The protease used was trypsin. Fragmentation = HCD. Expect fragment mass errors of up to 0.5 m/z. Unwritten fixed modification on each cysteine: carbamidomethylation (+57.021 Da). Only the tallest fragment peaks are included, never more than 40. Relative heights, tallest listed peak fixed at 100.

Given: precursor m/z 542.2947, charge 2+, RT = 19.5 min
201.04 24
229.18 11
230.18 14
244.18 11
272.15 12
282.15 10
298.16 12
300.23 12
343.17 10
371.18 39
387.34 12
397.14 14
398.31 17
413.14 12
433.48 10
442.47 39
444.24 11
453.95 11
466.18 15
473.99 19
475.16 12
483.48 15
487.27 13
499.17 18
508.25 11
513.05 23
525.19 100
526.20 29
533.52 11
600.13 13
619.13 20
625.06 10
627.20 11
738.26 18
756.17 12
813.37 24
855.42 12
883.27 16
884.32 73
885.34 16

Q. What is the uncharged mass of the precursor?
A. It is 1082.575 Da, since (m/z − 1.00728) × 2 gives that value.

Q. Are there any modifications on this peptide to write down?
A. None.

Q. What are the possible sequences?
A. SIAGQTEHLK (99%)

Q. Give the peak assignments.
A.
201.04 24 b2
229.18 11 n/a
230.18 14 n/a
244.18 11 a3
272.15 12 b3
282.15 10 n/a
298.16 12 n/a
300.23 12 n/a
343.17 10 n/a
371.18 39 n/a
387.34 12 n/a
397.14 14 y3
398.31 17 n/a
413.14 12 n/a
433.48 10 n/a
442.47 39 y8^2
444.24 11 n/a
453.95 11 n/a
466.18 15 n/a
473.99 19 n/a
475.16 12 n/a
483.48 15 n/a
487.27 13 n/a
499.17 18 n/a
508.25 11 y4-18
513.05 23 n/a
525.19 100 n/a
526.20 29 n/a
533.52 11 p-18^2
600.13 13 n/a
619.13 20 n/a
625.06 10 n/a
627.20 11 y5
738.26 18 y6-17
756.17 12 n/a
813.37 24 n/a
855.42 12 n/a
883.27 16 y8
884.32 73 n/a
885.34 16 n/a